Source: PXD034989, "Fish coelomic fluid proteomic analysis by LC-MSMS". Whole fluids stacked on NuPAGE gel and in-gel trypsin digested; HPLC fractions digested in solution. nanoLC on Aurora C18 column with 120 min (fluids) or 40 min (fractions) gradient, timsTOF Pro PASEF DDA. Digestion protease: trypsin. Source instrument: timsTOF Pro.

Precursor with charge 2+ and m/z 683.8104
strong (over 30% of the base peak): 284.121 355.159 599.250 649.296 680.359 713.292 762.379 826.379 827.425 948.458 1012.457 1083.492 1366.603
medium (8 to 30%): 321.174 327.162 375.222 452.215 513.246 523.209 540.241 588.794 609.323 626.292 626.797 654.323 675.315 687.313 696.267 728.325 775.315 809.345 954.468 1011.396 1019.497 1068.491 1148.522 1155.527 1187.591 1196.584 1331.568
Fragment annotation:
* 1012.457 = y8+
* 826.379 = y7+
* 713.292 = y6+
* 1083.492 = y9+
* 355.159 = b4+
* 284.121 = b3+
* 948.458 = y8-CH4SO+
* 762.379 = y7-CH4SO+
* 1366.603 = p+
* 649.296 = y6-CH4SO+
* 599.250 = y5+
* 654.323 = b6+
* 1019.497 = y9-CH4SO+
* 452.215 = y4+
* 626.797 = y11++ iso1
* 696.267 = y6-NH3+
* 809.345 = y7-NH3+
* 321.174 = y3+
* 626.292 = y11++
* 327.162 = a4+
Assignment: DPAAWLNM(ox)MSSK
P(correct): 90%
Competing matches: DPAAWLNMM(ox)SSK, probability 5%
PTMs: oxidation on M8; Chemical formula: C58H91N15O19S2; Precursor mass error: +0.4 ppm; Share of listed intensity explained: 69%; Backbone bonds with an ion: 8 of 11; Residues the ladder does not order: P2-A3, S10-K12